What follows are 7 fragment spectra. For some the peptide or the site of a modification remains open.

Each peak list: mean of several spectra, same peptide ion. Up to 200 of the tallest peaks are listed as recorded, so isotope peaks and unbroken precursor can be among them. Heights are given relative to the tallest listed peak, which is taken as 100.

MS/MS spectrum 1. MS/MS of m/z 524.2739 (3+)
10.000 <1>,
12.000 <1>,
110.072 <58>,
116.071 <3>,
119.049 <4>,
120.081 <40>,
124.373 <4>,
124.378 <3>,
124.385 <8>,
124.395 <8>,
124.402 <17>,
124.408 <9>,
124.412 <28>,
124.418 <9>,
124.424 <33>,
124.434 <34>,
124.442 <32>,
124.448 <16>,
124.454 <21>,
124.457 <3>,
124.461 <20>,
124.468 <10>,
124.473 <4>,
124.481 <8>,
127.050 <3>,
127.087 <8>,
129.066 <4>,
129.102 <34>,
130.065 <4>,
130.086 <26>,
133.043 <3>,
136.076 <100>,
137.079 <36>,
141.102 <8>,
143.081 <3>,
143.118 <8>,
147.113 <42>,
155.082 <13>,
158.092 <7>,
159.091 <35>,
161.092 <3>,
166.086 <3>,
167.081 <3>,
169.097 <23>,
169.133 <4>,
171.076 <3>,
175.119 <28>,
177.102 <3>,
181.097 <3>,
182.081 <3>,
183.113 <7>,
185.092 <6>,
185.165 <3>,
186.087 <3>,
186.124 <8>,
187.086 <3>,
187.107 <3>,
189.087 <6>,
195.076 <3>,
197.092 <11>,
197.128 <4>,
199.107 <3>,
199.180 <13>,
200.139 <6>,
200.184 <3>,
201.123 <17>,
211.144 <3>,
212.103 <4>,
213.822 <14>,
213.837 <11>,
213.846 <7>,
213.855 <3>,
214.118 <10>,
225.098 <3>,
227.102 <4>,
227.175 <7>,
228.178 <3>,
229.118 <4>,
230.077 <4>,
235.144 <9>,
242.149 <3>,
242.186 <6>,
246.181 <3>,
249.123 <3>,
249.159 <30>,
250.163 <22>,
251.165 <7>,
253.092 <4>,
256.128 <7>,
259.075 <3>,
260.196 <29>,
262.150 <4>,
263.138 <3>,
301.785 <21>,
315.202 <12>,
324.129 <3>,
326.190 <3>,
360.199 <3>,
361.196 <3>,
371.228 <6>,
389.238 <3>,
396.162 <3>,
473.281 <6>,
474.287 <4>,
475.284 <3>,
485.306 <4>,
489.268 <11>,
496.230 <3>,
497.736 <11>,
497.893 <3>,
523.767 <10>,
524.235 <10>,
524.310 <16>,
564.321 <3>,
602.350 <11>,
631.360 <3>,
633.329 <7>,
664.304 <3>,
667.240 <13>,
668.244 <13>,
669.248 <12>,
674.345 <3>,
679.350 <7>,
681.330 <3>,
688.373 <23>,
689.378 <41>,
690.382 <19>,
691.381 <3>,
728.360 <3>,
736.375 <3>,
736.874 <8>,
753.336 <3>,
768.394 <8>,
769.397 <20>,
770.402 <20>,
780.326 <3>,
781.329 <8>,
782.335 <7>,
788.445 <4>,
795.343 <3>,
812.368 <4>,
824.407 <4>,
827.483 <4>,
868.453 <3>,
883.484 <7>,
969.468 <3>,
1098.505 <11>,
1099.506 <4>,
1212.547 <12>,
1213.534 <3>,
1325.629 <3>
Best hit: VNDDGSRPVLEELK (prob. 90%)
What each peak is: {"129.102": "y1-H2O", "130.086": "y1-NH3", "147.113": "y1", "186.124": "a2", "197.092": "b2-NH3", "214.118": "b2", "242.186": "y2-H2O", "260.196": "y2", "371.228": "y3-H2O", "389.238": "y3", "564.321": "y10++", "631.360": "y5", "679.350": "y12++", "736.375": "y13++", "827.483": "y7"}

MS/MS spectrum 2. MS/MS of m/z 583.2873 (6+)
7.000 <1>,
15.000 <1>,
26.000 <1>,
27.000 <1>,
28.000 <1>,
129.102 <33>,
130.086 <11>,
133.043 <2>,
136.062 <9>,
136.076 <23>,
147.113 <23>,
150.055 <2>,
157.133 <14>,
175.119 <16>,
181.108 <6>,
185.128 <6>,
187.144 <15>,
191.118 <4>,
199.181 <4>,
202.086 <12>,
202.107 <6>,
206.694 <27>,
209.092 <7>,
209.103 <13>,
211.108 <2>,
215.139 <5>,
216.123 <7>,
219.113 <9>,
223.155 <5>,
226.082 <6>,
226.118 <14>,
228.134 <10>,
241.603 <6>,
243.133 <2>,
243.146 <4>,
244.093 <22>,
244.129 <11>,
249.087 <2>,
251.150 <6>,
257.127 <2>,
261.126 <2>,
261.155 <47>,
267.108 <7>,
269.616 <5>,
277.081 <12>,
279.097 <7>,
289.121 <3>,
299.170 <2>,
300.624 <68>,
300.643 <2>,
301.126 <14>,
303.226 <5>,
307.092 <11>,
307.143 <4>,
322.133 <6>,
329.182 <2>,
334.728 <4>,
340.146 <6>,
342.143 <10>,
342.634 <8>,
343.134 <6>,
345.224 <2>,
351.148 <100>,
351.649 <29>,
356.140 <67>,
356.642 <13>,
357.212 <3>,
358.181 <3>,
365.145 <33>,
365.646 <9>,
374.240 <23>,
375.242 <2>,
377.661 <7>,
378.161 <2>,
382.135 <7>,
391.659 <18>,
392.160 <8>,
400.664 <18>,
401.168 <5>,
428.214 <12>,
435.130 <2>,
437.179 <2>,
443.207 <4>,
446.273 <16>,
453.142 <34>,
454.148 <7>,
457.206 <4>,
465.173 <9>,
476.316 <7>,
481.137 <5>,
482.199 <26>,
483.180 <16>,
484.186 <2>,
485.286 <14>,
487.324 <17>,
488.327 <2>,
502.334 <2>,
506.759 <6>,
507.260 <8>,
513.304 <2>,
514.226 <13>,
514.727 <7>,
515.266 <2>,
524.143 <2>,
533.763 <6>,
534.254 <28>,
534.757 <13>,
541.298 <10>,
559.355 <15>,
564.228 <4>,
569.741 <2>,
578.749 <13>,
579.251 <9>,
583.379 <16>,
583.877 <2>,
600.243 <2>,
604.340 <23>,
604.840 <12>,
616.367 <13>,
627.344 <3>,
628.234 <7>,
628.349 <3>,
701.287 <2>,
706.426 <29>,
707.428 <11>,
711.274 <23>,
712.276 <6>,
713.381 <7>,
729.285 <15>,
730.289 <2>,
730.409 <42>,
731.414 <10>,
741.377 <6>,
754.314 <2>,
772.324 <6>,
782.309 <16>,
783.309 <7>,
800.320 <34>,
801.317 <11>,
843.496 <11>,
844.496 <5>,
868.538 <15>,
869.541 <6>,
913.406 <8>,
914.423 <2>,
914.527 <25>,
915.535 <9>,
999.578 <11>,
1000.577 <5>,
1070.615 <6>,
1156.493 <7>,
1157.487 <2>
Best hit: VADATINT(ph)PNGVLVASGKHEDM(ox)YTAINELINK (prob. 50%) or VADAT(ph)INTPNGVLVASGKHEDM(ox)YTAINELINK (prob. 20%) or VADATINTPNGVLVASGKHEDM(ox)Y(ph)TAINELINK (prob. 10%)
The site of the modification is ambiguous.
What each peak is (top candidate): {"129.102": "y1-H2O", "130.086": "y1-NH3", "136.076": "Y immonium", "147.113": "y1", "243.146": "y2-H2O", "244.129": "y2-NH3", "261.155": "y2", "357.212": "y3-NH3", "374.240": "y3", "375.242": "y3 iso1", "487.324": "y4", "488.327": "y4 iso1", "616.367": "y5", "713.381": "y6-NH3", "730.409": "y6", "731.414": "y6 iso1", "843.496": "y7", "844.496": "y7 iso1", "914.527": "y8", "915.535": "y8 iso1"}

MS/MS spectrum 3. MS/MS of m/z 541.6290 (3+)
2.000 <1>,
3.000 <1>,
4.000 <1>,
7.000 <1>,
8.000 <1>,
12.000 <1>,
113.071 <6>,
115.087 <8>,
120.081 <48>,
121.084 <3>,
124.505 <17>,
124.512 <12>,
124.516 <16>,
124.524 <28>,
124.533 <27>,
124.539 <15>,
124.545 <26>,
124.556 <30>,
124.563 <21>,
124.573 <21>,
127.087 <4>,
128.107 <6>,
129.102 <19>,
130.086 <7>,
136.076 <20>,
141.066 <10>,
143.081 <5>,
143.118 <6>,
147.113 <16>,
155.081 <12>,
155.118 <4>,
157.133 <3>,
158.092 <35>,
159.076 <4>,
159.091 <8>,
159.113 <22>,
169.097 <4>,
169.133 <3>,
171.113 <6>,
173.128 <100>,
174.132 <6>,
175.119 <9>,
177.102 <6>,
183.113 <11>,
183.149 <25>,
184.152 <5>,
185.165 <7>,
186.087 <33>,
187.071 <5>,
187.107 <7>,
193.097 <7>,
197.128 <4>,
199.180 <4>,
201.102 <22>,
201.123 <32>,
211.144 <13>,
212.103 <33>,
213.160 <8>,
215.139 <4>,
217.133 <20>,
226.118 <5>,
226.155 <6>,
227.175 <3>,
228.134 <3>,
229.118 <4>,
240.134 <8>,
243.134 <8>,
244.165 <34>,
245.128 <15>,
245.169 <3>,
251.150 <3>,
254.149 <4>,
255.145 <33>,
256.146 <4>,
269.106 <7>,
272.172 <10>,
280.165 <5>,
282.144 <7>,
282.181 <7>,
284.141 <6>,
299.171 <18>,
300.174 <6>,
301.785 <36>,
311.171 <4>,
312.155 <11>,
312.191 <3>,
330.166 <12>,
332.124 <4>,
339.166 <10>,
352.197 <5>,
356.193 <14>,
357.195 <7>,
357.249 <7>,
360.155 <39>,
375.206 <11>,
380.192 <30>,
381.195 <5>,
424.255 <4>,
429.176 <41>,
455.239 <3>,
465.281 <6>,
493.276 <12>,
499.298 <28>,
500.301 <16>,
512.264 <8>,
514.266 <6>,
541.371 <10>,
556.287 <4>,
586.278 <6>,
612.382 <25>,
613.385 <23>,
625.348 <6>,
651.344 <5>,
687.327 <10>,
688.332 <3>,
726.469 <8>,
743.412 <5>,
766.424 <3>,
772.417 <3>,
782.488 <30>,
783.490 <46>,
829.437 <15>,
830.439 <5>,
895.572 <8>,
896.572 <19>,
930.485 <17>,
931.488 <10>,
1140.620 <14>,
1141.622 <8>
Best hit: TVPGGAPITGFLHMPK (prob. 99%)
What each peak is: {"120.081": "F immonium", "121.084": "F immonium iso1", "129.102": "y1-H2O", "130.086": "y1-NH3", "147.113": "y1", "173.128": "a2", "174.132": "a2 iso1", "183.113": "b2-H2O", "186.087": "internal-GGA", "201.123": "b2", "212.103": "internal-PGG", "226.118": "internal-GAP", "226.155": "y2-H2O", "244.165": "y2", "245.169": "y2 iso1", "254.149": "internal-VPG", "280.165": "b3-H2O", "282.181": "internal-API", "311.171": "internal-VPGG", "312.191": "internal-PIT", "357.195": "y3-H2O", "375.206": "y3", "380.192": "internal-PGGAP", "381.195": "internal-PGGAP iso1", "455.239": "internal-GFLH", "493.276": "internal-PGGAPI", "512.264": "y4", "625.348": "y5", "772.417": "y6", "829.437": "y7", "830.439": "y7 iso1", "930.485": "y8", "931.488": "y8 iso1", "1140.620": "y10", "1141.622": "y10 iso1"}

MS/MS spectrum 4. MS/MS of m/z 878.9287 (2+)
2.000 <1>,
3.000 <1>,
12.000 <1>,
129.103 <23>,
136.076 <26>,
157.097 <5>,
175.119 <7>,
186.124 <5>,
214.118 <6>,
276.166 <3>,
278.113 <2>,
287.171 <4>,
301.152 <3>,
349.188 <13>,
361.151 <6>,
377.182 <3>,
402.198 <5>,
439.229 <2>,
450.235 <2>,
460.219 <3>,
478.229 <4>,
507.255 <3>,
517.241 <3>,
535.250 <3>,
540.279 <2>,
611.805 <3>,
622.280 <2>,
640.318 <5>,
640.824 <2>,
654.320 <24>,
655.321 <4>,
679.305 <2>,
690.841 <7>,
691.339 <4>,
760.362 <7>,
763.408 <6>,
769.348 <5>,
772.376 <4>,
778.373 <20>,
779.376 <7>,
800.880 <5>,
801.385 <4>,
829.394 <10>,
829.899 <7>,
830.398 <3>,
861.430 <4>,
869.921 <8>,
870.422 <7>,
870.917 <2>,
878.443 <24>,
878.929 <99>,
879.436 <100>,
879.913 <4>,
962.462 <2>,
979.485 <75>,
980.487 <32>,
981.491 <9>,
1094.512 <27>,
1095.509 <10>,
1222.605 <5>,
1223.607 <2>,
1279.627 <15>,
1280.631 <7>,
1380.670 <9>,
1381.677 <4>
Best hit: VGGYTGKDPLDNTYTR (prob. 99%)
What each peak is: {"129.103": "a2", "136.076": "Y immonium", "157.097": "b2", "175.119": "y1", "186.124": "a3", "214.118": "b3", "276.166": "y2", "278.113": "internal-GGY", "287.171": "internal-TGK", "301.152": "internal-GKD", "349.188": "a4", "377.182": "b4", "402.198": "internal-TGKD", "439.229": "y3", "450.235": "a5", "460.219": "b5-H2O", "478.229": "b5", "507.255": "a6", "517.241": "b6-H2O", "535.250": "b6", "540.279": "y4", "611.805": "y10++", "640.318": "y11++", "640.824": "y11++ iso1", "654.320": "y5", "655.321": "y5 iso1", "690.841": "y12++", "691.339": "y12++ iso1", "760.362": "b8-H2O", "769.348": "y6", "772.376": "y13++", "778.373": "b8", "779.376": "b8 iso1", "800.880": "y14++", "801.385": "y14++ iso1", "829.394": "y15++", "829.899": "y15++ iso1", "830.398": "y15++ iso2", "869.921": "parent-H2O++", "870.422": "parent-H2O++ iso1", "870.917": "parent-H2O++ iso2", "878.929": "parent++", "879.436": "parent++ iso1", "962.462": "y8-NH3", "979.485": "y8", "980.487": "y8 iso1", "981.491": "y8 iso2", "1094.512": "y9", "1095.509": "y9 iso1", "1222.605": "y10", "1223.607": "y10 iso1", "1279.627": "y11", "1280.631": "y11 iso1", "1380.670": "y12", "1381.677": "y12 iso1"}

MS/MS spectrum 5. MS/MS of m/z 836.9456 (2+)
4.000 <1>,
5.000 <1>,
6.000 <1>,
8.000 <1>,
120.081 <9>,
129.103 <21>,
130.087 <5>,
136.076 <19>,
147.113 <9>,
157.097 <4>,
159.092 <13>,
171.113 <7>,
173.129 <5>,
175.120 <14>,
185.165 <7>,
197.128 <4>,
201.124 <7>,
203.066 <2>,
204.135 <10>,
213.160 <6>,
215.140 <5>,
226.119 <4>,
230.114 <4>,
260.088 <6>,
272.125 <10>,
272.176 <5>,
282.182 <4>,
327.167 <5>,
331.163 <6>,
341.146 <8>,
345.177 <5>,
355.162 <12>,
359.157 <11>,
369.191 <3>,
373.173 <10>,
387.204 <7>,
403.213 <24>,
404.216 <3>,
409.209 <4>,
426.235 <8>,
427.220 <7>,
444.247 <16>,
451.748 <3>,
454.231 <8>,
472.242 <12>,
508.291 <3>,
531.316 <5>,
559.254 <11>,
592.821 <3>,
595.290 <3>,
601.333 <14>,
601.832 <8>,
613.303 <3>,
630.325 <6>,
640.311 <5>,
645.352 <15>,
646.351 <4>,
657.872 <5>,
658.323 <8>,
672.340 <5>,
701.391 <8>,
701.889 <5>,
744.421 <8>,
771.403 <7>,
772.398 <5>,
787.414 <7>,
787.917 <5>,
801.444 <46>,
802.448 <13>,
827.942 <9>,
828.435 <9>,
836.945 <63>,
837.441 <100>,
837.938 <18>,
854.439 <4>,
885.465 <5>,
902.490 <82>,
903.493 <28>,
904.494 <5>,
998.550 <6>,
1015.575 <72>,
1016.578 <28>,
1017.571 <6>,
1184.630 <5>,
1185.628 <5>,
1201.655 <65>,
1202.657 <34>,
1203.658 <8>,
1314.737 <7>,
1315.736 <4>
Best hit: VGDSLWLTGVNKPMR (prob. 99%)
What each peak is: {"129.103": "a2", "157.097": "b2", "159.092": "W immonium", "173.129": "internal-SL-CO", "175.120": "y1", "197.128": "internal-LT-H2O", "201.124": "internal-SL", "203.066": "internal-DS", "215.140": "internal-LT", "260.088": "internal-GDS", "272.125": "b3", "331.163": "a4", "341.146": "b4-H2O", "359.157": "b4", "369.191": "internal-SLW-H2O", "373.173": "internal-GDSL", "387.204": "internal-SLW", "403.213": "y3", "404.216": "y3 iso1", "444.247": "a5", "451.748": "y8++", "454.231": "b5-H2O", "472.242": "b5", "508.291": "y9++", "592.821": "y10-NH3++", "601.333": "y10++", "601.832": "y10++ iso1", "630.325": "a6", "640.311": "b6-H2O", "645.352": "y5", "646.351": "y5 iso1", "657.872": "y11++", "658.323": "b6", "701.391": "y12++", "701.889": "y12++ iso1", "744.421": "y6", "771.403": "b7", "772.398": "b7 iso1", "787.414": "y14++", "787.917": "y14++ iso1", "801.444": "y7", "802.448": "y7 iso1", "827.942": "parent-H2O++", "828.435": "parent-H2O++ iso1", "836.945": "parent++", "837.441": "parent++ iso1", "837.938": "parent++ iso2", "854.439": "b8-H2O", "885.465": "y8-NH3", "902.490": "y8", "903.493": "y8 iso1", "904.494": "y8 iso2", "998.550": "y9-NH3", "1015.575": "y9", "1016.578": "y9 iso1", "1017.571": "y9 iso2", "1184.630": "y10-NH3", "1185.628": "y10-NH3 iso1", "1201.655": "y10", "1202.657": "y10 iso1", "1203.658": "y10 iso2", "1314.737": "y11", "1315.736": "y11 iso1"}

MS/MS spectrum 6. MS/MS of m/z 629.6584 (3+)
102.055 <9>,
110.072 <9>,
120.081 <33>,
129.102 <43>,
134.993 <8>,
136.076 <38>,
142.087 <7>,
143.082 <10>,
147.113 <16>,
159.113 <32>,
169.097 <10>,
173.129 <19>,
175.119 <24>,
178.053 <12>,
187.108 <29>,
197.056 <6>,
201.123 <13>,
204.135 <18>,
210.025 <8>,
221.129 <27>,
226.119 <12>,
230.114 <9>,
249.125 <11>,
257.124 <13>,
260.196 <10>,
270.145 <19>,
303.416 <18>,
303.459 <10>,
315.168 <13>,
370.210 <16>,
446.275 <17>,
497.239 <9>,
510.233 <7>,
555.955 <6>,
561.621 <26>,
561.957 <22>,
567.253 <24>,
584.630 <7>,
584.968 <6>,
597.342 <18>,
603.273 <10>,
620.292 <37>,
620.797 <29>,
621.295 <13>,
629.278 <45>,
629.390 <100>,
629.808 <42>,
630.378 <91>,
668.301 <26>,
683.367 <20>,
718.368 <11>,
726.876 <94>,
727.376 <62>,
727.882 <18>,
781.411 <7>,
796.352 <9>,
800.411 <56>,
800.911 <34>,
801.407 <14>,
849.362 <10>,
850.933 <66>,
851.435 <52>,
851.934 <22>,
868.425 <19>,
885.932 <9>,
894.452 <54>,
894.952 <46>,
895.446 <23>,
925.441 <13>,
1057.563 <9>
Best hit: VSTFSGDYLRVTDNKGK (prob. 99%)
What each peak is: {"120.081": "F immonium", "129.102": "y1-H2O", "136.076": "Y immonium", "147.113": "y1", "159.113": "a2", "169.097": "b2-H2O", "173.129": "internal-VT-CO", "187.108": "b2", "201.123": "internal-VT", "204.135": "y2", "221.129": "internal-TF-CO", "249.125": "internal-TF", "270.145": "b3-H2O", "446.275": "y4", "597.342": "y10++", "683.367": "y12++", "718.368": "y13-NH3++", "726.876": "y13++", "727.376": "y13++ iso1", "727.882": "y13++ iso2", "800.411": "y14++", "800.911": "y14++ iso1", "801.407": "y14++ iso2", "850.933": "y15++", "851.435": "y15++ iso1", "851.934": "y15++ iso2", "885.932": "y16-NH3++", "894.452": "y16++", "894.952": "y16++ iso1", "895.446": "y16++ iso2"}

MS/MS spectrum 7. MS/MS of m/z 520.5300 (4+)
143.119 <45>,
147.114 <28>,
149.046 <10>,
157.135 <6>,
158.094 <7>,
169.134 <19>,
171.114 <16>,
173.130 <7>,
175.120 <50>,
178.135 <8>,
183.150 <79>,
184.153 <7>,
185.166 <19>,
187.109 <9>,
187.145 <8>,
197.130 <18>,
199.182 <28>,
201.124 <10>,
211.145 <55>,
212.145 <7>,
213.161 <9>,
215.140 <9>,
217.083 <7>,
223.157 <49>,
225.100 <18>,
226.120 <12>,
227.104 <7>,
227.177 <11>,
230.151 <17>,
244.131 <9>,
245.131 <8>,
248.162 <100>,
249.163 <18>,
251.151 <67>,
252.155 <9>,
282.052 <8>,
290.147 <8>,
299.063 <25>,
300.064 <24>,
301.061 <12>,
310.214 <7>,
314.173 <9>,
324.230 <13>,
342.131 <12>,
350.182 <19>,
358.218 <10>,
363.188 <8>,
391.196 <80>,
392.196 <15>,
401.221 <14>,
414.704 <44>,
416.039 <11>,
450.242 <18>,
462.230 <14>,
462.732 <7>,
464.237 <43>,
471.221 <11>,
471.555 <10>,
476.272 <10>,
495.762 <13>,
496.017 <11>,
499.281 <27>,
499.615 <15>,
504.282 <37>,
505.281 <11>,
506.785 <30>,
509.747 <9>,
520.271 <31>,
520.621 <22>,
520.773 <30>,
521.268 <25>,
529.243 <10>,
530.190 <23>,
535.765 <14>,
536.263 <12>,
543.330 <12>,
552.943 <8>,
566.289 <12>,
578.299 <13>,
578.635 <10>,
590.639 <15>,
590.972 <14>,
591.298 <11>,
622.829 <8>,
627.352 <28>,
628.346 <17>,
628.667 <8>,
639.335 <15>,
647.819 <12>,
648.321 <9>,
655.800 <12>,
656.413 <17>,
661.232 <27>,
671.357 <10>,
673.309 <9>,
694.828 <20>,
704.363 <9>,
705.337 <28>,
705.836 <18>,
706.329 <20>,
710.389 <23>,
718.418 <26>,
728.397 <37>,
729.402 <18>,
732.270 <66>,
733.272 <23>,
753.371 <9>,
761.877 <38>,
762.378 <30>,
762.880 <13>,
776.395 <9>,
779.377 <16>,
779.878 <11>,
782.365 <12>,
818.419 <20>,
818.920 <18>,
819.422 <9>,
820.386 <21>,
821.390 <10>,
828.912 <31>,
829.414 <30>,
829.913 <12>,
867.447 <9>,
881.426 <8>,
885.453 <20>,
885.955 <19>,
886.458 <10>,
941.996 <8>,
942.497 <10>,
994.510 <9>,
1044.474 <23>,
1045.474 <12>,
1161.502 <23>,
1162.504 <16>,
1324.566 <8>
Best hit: VPLIVGRNPNNEHYLDTK (prob. 99%)
What each peak is: {"147.114": "y1", "169.134": "a2", "197.130": "b2", "230.151": "y2-H2O", "248.162": "y2", "249.163": "y2 iso1", "310.214": "b3", "363.188": "y3", "476.272": "y4", "495.762": "y17++++", "496.017": "y17++++ iso1", "552.943": "y14+++", "590.639": "y15+++", "590.972": "y15+++ iso1", "591.298": "y15+++ iso2", "639.335": "y5", "776.395": "y6", "779.377": "y13++", "779.878": "y13++ iso1", "828.912": "y14++", "829.414": "y14++ iso1", "829.913": "y14++ iso2", "885.453": "y15++", "885.955": "y15++ iso1", "886.458": "y15++ iso2", "941.996": "y16++", "942.497": "y16++ iso1"}

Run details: Derived from Escherichia coli. Peptides were fragmented with HCD.